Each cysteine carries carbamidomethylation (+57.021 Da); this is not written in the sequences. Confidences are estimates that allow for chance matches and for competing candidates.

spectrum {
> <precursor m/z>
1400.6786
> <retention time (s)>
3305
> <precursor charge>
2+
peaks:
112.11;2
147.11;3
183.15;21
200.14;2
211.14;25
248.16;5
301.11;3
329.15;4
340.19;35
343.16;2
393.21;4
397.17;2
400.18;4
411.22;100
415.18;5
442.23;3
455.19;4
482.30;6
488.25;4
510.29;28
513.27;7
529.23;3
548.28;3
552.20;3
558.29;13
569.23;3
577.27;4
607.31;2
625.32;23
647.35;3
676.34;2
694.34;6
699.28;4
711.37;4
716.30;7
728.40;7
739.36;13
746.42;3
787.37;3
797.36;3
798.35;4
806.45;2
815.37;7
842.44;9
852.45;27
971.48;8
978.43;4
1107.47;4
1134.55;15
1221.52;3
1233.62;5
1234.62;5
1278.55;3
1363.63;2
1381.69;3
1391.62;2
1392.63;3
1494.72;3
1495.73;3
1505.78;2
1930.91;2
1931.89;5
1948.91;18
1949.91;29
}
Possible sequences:
* [Delta:H(2)C(2)]-ALEAVDNIPAGGGDNFVYENGIFYTK	0.90
PTMs: an acetaldehyde adduct on the N-terminus; Share of listed intensity explained: 81%; Cleavages seen: 16 of 25; Precursor neutral mass: 2799.343 Da; Residues whose order the peaks leave open: A1-L2, P9-D14, N15-F16, G21-I22, F23-Y24
Annotation:
- 147.11: y1+
- 183.15: a2+
- 211.14: b2+
- 248.16: y2+
- 301.11: internal ENG
- 329.15: internal VDN
- 340.19: b3+
- 343.16: internal DNI
- 393.21: b4-H2O+
- 400.18: internal AVDN
- 411.22: b4+
- 415.18: internal EAVD
- 442.23: internal VDNI
- 455.19: internal PAGGGD
- 482.30: a5+
- 510.29: b5+
- 558.29: y4+
- 607.31: b6-H2O+
- 625.32: b6+
- 711.37: y6-NH3+
- 728.40: y6+
- 739.36: b7+
- 842.44: y7+
- 852.45: b8+
- 971.48: y8+
- 1134.55: y9+
- 1233.62: y10+
- 1234.62: y10+ isotope
- 1494.72: y12+
- 1495.73: y12+ isotope
- 1930.91: y18-H2O+
- 1931.89: y18-NH3+
- 1948.91: y18+
- 1949.91: y18+ isotope

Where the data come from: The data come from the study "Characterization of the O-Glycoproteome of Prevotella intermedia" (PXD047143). In terms of species, the sample is from Prevotella intermedia ATCC 25611 = DSM 20706. Proteins were subjected to digestion with trypsin. Instrument of acquisition: Orbitrap Fusion Lumos.